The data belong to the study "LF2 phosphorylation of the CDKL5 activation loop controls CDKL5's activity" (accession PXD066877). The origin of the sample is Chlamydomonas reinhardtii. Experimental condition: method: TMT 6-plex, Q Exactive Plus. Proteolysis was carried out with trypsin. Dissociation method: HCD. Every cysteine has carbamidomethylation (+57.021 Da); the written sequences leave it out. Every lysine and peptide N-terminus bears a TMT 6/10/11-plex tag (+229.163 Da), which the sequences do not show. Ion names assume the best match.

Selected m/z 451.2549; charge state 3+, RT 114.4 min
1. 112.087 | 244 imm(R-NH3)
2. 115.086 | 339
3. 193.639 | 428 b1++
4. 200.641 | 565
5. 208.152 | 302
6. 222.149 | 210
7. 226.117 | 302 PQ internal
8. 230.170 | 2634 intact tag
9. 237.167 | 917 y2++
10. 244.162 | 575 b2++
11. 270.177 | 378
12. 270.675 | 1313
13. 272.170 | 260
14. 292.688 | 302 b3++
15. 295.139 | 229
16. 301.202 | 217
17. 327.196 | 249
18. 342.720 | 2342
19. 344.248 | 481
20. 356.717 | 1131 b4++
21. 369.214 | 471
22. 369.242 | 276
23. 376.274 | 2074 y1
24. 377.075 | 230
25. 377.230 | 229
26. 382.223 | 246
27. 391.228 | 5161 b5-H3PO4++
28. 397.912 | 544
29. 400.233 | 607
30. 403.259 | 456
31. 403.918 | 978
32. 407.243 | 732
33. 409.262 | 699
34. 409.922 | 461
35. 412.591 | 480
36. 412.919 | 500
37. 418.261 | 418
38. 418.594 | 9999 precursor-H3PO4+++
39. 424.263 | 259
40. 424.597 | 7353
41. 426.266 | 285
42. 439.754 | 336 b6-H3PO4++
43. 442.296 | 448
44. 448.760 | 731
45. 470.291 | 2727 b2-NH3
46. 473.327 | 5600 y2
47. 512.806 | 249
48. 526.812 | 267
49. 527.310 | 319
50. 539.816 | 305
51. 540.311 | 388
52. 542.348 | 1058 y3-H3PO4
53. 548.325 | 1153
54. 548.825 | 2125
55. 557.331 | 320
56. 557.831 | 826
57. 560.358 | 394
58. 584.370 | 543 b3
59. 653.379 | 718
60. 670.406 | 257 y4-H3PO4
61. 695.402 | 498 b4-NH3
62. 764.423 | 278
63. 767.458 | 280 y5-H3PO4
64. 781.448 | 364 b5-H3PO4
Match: RTPQS(+79.97)PK
Est. probability: 99%
Modified residues: phosphorylation on S5
Calculated monoisotopic mass: 1350.7426 Da
Precursor error: +0.2 ppm
Matched intensity: 54%
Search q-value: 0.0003